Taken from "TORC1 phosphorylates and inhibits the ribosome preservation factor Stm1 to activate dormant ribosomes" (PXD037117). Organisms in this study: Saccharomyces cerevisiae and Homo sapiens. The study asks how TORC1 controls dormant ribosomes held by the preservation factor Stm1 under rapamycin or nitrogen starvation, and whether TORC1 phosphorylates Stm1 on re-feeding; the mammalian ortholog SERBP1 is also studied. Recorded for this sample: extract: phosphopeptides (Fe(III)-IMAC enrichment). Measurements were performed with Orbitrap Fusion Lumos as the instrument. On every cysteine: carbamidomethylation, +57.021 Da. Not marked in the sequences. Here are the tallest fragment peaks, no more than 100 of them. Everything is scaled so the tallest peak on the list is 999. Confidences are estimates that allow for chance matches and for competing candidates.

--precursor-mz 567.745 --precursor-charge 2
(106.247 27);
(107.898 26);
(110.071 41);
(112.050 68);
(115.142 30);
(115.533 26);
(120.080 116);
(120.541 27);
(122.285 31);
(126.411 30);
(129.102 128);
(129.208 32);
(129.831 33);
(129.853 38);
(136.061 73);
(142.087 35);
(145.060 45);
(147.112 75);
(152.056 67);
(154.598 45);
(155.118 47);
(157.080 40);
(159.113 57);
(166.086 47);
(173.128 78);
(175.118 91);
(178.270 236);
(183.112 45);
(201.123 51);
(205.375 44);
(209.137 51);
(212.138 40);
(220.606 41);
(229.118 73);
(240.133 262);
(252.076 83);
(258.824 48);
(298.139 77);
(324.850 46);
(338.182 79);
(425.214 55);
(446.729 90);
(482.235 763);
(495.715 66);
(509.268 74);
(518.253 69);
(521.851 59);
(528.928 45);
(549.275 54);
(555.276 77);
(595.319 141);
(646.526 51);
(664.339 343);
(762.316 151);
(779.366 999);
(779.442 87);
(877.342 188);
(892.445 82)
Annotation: b2 145.060, internal SL-CO 173.128, y1 175.118, internal SL-H2O 183.112, internal SL 201.123, internal LD 229.118, b3-H2O 240.133, y2 338.182, y3 425.214, y8-H3PO4 2+ 446.729, y4 482.235, y8 2+ 495.715, b6-H3PO4 555.276, y5 595.319, y6-H3PO4 664.339, y6 762.316, y7-H3PO4 779.366, y7 877.342, y8-H3PO4 892.445
Call: GSLDS[+79.9663]IGSYR
Assignment confidence: 99%
Modified residues: phosphorylation on S5
Calculated mass: 1133.4754 Da
Explained intensity: 62%
Measured neutral mass: 1133.475 Da